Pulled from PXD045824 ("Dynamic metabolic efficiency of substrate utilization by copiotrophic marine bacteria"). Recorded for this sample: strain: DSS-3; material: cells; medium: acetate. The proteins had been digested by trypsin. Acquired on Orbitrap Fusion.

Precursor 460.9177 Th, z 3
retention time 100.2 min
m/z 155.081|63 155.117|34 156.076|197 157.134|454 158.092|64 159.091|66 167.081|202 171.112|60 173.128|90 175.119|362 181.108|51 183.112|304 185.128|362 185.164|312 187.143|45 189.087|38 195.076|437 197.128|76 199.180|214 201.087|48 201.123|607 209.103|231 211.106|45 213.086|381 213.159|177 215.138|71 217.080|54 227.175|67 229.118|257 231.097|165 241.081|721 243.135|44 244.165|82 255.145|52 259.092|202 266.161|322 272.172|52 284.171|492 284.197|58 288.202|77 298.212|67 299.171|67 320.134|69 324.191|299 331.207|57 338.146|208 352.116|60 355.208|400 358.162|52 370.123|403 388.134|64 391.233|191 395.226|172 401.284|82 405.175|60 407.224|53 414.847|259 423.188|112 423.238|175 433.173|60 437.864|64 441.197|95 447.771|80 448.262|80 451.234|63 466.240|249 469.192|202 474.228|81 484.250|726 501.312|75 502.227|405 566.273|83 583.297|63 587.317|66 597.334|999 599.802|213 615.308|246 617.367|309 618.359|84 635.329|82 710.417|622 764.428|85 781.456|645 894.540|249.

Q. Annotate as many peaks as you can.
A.
231.097 → a2+
241.081 → b2-H2O+
259.092 → b2+
266.161 → y2-H2O+
284.171 → y2+
284.197 → internal-VLA
298.212 → internal-LAL
299.171 → y5++
320.134 → internal-EAH-H2O
338.146 → internal-EAH
355.208 → y3+
358.162 → internal-EEV
370.123 → b3-H2O+
388.134 → b3+
391.233 → y7++
447.771 → y8++
466.240 → y4-H2O+
469.192 → b4-H2O+
484.250 → y4+
597.334 → y5+
710.417 → y6+
764.428 → y7-NH3+
781.456 → y7+
894.540 → y8+

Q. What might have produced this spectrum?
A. EEEVLALIEAHK [almost certain, 99%]

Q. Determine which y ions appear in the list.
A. y2, y3, y4, y5, y6, y7 and y8.

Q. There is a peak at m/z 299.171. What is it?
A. mz=299.171; ion=y5++; description=the last 5 residues (IEAHK), charge 2+

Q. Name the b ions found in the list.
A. b2 and b3.